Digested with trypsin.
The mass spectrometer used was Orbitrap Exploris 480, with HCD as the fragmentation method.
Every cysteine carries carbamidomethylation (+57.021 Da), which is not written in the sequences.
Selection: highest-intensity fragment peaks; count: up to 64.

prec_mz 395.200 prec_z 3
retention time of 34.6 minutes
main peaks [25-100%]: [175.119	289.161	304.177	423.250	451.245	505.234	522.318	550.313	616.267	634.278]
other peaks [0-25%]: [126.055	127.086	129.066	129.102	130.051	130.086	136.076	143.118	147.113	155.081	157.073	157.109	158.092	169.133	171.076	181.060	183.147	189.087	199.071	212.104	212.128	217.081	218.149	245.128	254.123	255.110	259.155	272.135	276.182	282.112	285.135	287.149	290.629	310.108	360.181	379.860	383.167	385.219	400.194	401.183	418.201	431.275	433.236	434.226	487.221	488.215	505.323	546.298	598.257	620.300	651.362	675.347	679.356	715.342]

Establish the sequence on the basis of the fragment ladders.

Converting the precursor at m/z 395.200 (3+) to neutral mass gives 1182.578 Da.

y fragments, read from the C-terminus, starting with one water and one proton (19.018):
y1 175.119: +156.101 = R
y2 289.161: +114.042 = N
y3 418.201: +129.040 = E
y4 505.234: +87.033 = S
y5 634.278: +129.044 = E
MH+ - last y ion: 549.31 = unidentified residues

Reading the b ions from the N-terminus, with a proton (1.007) as the start:
b2 304.177: +303.170 = a mass that would fit F + R
b3 451.245: +147.068 = F
b4 550.313: +99.068 = V
b5 679.356: +129.043 = E

Sequence with mass gaps: <303.170>FVESENR.

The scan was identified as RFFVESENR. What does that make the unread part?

The gap of 303.170 is RF, calculated 303.170.
Its calculated mass is 1182.578 Da, and the precursor gives 1182.578.

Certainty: 99%
Peak annotations: y1 = 175.119, y2 = 289.161, y3 = 418.201, y4 = 505.234, y5 = 634.278, b2 = 304.177, b3 = 451.245, b4 = 550.313, b5 = 679.356, y1-H2O = 157.109, y1-NH3 = 158.092, y2-NH3 = 272.135, y3-H2O = 400.194, y4-H2O = 487.221, y4-NH3 = 488.215, y5-H2O = 616.267, y6-H2O = 715.342, b2-NH3 = 287.149, b3-H2O = 433.236, a2 = 276.182, a3 = 423.250, a4 = 522.318, a5 = 651.362, ES-CO internal = 189.087, ES-H2O internal = 199.071, ES internal = 217.081